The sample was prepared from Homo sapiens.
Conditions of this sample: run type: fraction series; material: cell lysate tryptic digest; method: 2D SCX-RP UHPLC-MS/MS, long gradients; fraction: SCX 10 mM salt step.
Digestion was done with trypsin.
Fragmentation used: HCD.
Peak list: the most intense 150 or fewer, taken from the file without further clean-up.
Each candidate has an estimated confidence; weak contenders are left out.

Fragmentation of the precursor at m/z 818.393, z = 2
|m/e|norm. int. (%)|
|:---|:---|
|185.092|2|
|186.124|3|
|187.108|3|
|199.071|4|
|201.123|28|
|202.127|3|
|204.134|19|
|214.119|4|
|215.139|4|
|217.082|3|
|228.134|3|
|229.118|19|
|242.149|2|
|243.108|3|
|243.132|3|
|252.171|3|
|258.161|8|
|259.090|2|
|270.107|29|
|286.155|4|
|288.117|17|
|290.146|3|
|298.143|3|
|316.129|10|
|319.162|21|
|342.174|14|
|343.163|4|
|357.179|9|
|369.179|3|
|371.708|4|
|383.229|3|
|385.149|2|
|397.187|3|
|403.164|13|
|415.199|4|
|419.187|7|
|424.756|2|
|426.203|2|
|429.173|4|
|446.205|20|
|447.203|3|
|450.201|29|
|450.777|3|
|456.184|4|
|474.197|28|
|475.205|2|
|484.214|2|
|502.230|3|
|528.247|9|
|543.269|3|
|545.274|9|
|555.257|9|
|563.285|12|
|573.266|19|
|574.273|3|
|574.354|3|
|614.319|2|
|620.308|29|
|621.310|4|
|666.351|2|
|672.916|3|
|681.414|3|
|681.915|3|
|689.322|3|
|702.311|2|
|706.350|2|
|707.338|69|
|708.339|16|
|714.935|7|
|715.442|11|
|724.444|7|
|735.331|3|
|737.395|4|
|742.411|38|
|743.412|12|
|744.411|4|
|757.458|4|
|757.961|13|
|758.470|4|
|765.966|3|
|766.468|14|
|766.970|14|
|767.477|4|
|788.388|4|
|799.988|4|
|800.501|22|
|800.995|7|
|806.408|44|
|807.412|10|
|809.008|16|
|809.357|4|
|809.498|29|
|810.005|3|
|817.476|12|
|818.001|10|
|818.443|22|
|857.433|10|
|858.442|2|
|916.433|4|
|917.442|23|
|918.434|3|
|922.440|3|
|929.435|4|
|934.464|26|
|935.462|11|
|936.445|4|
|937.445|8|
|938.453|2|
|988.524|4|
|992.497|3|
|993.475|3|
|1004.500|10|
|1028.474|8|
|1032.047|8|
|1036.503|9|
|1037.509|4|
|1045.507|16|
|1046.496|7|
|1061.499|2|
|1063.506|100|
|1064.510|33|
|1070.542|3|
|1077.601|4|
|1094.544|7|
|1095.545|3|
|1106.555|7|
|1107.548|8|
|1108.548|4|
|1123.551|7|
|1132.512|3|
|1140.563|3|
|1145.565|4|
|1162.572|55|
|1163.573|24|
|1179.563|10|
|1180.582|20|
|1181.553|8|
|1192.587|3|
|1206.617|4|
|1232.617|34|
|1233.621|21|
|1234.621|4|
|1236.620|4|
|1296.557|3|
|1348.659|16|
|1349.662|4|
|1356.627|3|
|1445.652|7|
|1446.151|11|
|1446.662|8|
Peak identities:
y10+: 1063.51
y7+: 707.34
y11+: 1162.57
y8+: 806.41
y10+ isotope: 1064.51
b3-H2O+: 270.11
y6+: 620.31
y4+: 450.20
internal VQ[+0.9840]-CO: 201.12
b4+: 474.20
y9+: 934.46
y11+ isotope: 1163.57
y9-NH3+: 917.44
y3+: 319.16
a4+: 446.21
b5+: 573.27
internal VQ[+0.9840]: 229.12
y2+: 204.13
b3+: 288.12
y12+: 1348.66
y7+ isotope: 708.34
internal SEW: 403.16
y5+: 563.29
y9+ isotope: 935.46
y8+ isotope: 807.41
internal EW: 316.13
y5-H2O+: 545.27
b5-H2O+: 555.26
internal VQ[+0.9840]Q: 357.18
internal WV-CO: 258.16
internal EWV: 415.20
internal SE-H2O: 199.07
y12+ isotope: 1349.66
b8+: 929.44
y8-H2O+: 788.39
b4-H2O+: 456.18
internal WV: 286.16
y6+ isotope: 621.31
internal SEWV: 502.23
internal EWV-H2O: 397.19
y7-H2O+: 689.32
b5+ isotope: 574.27
y2-NH3+: 187.11
internal QV: 228.13
internal SE: 217.08
y2-H2O+: 186.12
a4+ isotope: 447.20
internal VQ[+0.9840]-CO isotope: 202.13
b6+: 702.31
b4+ isotope: 475.21
internal SEW-H2O: 385.15
Call: ASEWVQ[+0.9840]QVSGLMDGK (0.98)
Monoisotopic mass: 1634.7610 Da
Matched intensity: 55%
Bond coverage: 11 of 14
From protein: Alanine--tRNA ligase, cytoplasmic (AARS1, P49588)
Species: Homo sapiens
Neutral mass: 1634.771 Da
Order not fixed by the main ion series: A1-E3, G14-K15